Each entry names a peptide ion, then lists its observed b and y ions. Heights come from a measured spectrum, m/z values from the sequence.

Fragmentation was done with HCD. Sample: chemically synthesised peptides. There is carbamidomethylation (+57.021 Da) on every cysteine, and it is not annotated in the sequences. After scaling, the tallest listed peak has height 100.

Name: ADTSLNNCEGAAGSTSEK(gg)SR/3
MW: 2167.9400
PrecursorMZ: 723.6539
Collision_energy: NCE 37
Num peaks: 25
175.119 11 y1
187.071 26 b2
262.151 20 y2
288.119 14 b3
360.685 5 y5^2+
375.151 4 b4
411.209 3 y6^2+
454.725 2 y7^2+
488.235 3 b5
504.289 29 y3
518.755 4 y9^2+
602.278 4 b6
633.331 27 y4
720.363 68 y5
727.320 3 y13^2+
821.411 47 y6
876.352 4 b8
908.443 33 y7
965.465 100 y8
1036.502 72 y9
1062.416 4 b10
1107.539 14 y10
1164.560 41 y11
1293.603 17 y12
1453.634 5 y13

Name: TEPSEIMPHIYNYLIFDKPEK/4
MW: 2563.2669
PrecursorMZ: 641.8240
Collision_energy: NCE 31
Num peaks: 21
147.113 25 y1
231.098 57 b2
276.155 5 y2
373.208 51 y3
382.203 7 y6^2+
438.745 20 y7^2+
501.303 36 y4
616.330 28 y5
746.382 19 y18^3+
763.398 100 y6
778.733 43 y19^3+
840.443 25 y13^2+
876.483 63 y7
888.970 64 y14^2+
954.490 6 y15^2+
989.567 19 y8
1011.032 9 y16^2+
1075.553 10 y17^2+
1119.069 43 y18^2+
1429.736 7 y11
1542.820 6 y12

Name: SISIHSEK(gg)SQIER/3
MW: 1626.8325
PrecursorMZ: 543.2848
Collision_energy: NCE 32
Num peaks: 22
175.119 14 y1
201.123 21 b2
288.155 3 b3
304.162 8 y2
417.246 11 y3
437.741 2 y6^2+
538.298 2 b5
545.304 11 y4
545.778 3 y8^2+
606.304 4 b10^2+
614.307 91 y9^2+
625.330 2 b6
632.336 28 y5
662.846 1 b11^2+
670.849 9 y10^2+
714.365 100 y11^2+
754.373 3 b7
770.908 4 y12^2+
874.474 13 y6
1003.517 12 y7
1090.549 42 y8
1227.608 7 y9

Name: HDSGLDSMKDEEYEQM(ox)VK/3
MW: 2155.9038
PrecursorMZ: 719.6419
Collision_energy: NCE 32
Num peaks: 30
147.113 41 y1
246.181 21 y2
253.093 100 b2
340.125 7 b3
393.217 14 y3
397.147 6 b4
422.169 6 b8^2+
486.216 5 b9^2+
510.231 24 b5
521.275 13 y4
543.730 40 b10^2+
608.251 20 b11^2+
625.258 50 b6
650.318 16 y5
657.798 16 y10^2+
672.772 21 b12^2+
712.290 35 b7
754.304 16 b13^2+
766.834 9 y12^2+
813.381 31 y6
818.825 16 b14^2+
843.330 38 b8
882.854 10 b15^2+
942.424 18 y7
952.916 18 y16^2+
971.425 10 b9
1010.430 19 y17^2+
1071.466 13 y8
1186.493 33 y9
1314.588 9 y10

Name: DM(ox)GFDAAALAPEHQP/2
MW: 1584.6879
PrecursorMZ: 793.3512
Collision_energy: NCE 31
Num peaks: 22
116.071 11 y1
244.129 4 y2
263.070 59 b2
320.091 50 b3
381.188 43 y3
467.159 19 b4
510.231 7 y4
582.186 14 b5
607.283 100 y5
653.224 13 b6
678.321 53 y6
724.261 15 b7
791.405 20 y7
795.298 16 b8
862.442 27 y8
908.382 8 b9
933.479 24 y9
979.419 4 b10
1004.516 25 y10
1119.543 22 y11
1266.611 4 y12
1323.633 12 y13